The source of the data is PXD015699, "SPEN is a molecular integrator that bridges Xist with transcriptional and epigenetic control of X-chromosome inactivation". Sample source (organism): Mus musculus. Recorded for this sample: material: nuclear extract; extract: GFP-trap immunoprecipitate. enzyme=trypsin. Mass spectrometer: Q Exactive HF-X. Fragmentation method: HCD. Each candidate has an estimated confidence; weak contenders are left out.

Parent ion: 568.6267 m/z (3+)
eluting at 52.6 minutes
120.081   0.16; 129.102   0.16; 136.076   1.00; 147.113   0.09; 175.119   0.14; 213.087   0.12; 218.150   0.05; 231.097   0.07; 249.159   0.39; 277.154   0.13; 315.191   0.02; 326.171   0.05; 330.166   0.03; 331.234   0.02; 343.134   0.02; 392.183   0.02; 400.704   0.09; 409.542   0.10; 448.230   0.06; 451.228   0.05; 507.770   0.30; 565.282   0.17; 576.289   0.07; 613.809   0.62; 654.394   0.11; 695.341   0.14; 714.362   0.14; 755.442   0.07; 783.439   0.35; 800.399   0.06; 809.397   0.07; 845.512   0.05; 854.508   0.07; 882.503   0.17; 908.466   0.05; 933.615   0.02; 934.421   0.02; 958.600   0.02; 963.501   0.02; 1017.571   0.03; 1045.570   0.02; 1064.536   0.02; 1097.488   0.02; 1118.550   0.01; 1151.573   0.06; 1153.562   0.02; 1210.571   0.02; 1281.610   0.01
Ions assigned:
  147.113 y1 +K
  218.150 y2 +A
  331.234 y3 +L
  963.501 y8
  1064.536 y9 +T
  1151.573 y10 +S
  576.289 y10++
  714.362 y12++ +YL
  277.154 b2 +YL
  129.102 y1-H2O
  249.159 a2
  330.166 int(SEL)
  136.076 Y immonium
Best hit: YLYLSTMERSELAK, probability 0.99
Mods: none
Chemical formula: C76H122N18O24S
Share of listed intensity explained: 39%
Cleavages seen: 7 of 13
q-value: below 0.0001
Source protein: Cleavage and polyadenylation specificity factor subunit 1 (Cpsf1, Q9EPU4)
Location: 1405-1418
Measured neutral mass: 1702.858 Da
Stretches of unproven order: Y1-L2, Y3-L4, M7-E11
Likely interfering peptide: LRAALEEVYPDLTPEENRR (4+), giving y1 175.119, b6 654.394, b7 783.439, y6 800.399, b8 882.503, b9 1045.570